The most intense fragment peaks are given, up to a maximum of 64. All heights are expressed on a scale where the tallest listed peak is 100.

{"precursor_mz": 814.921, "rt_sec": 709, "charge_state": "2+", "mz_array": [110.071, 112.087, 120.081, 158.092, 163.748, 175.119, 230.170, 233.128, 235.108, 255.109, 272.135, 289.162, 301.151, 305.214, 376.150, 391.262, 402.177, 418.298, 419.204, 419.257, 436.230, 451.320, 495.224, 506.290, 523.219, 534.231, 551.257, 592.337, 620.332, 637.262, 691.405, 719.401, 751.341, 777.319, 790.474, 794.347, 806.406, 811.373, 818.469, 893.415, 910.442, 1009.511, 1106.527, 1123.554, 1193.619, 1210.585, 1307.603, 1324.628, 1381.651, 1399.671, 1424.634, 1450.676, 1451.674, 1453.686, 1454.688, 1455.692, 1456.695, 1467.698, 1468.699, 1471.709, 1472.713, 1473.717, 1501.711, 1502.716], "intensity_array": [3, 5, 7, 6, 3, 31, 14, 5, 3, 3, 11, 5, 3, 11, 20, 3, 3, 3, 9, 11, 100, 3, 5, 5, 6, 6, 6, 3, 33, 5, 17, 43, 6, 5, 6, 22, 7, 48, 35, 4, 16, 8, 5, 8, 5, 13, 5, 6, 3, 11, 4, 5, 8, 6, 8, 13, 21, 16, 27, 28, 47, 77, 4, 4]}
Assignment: [+304.2071]-NSNVVPYDFNR (prob. 99%)
Modified residues: a TMTpro tag on the N-terminus | Elemental formula: C66[13C]7H110N18[15N]2O22 | Share of listed intensity explained: 60% | Bonds covered: 9 of 10 | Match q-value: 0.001 | Neutral mass: 1627.827 Da | Order taken from the database: P6-Y7
Fragment ions: 112.087 [immonium R-NH3], 120.081 [immonium F], 158.092 [y(1)-NH3+], 175.119 [y(1)+], 272.135 [y(2)-NH3+], 289.162 [y(2)+], 301.151 [internal-SNV], 305.214 [whole tag], 376.150 [internal-PYD], 391.262 [a(1)+], 419.204 [y(3)-NH3+], 419.257 [b(1)+], 436.230 [y(3)+], 506.290 [b(2)+], 523.219 [internal-PYDF], 534.231 [y(4)-NH3+], 551.257 [y(4)+], 592.337 [a(3)+], 620.332 [b(3)+], 637.262 [internal-PYDFN], 691.405 [a(4)+], 719.401 [b(4)+], 790.474 [a(5)+], 794.347 [y(6)-NH3+], 806.406 [parent-NH3++], 811.373 [y(6)+], 818.469 [b(5)+], 893.415 [y(7)-NH3+], 910.442 [y(7)+], 1009.511 [y(8)+], 1106.527 [y(9)-NH3+], 1123.554 [y(9)+], 1193.619 [b(8)+], 1210.585 [y(10)+]

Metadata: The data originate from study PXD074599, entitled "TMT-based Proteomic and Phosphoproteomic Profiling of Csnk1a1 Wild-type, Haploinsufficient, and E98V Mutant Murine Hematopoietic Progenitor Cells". Source species: Mus musculus. Sample details: material: hematopoietic progenitor cells; extract: total proteome; mixed genotypes: Csnk1a1 wild type, heterozygous floxed, haploinsufficient, E98V mutant; fraction: 28. Digestion: trypsin. Acquisition: HCD on Orbitrap Exploris 480.